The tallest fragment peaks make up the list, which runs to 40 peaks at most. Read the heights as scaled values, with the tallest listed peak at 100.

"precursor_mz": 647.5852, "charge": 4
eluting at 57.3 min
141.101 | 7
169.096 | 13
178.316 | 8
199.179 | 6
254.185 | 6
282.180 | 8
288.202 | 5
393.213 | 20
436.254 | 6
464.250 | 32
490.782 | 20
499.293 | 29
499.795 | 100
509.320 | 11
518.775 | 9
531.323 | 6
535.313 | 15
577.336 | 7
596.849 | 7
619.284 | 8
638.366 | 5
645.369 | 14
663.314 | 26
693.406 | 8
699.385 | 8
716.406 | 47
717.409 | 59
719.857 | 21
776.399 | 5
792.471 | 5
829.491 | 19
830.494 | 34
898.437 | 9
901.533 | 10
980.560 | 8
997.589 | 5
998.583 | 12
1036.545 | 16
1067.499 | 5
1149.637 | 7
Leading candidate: RPALAPSVDELLAQQQEQEHTAR
Chance of being right: 0.90
Formula: C109H179N35O38
Share of listed intensity explained: 19%
Stretches of unproven order: R1-A5, P6-S7, D9-E10, A13-R23
Labelled peaks:
509.320 b5
518.775 b10 2+
619.284 y10-NH3 2+
663.314 y11 2+
693.406 b7
719.857 y12 2+
776.399 y13 2+
792.471 b8
898.437 y15 2+
1036.545 b10
1149.637 b11

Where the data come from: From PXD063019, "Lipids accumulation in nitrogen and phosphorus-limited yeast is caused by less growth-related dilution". The study's record names Yarrowia lipolytica and Rhodotorula toruloides. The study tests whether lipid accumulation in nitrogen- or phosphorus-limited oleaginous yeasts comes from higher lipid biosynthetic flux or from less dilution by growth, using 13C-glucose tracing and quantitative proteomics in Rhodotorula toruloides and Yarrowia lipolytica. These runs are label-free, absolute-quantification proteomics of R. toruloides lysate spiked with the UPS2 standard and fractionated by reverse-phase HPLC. The sample: strain: IFO0880; material: cells; method: label-free data-dependent acquisition, Orbitrap Fusion Lumos. Enzymatic digestion was performed using trypsin. The experiment used HCD for fragmentation.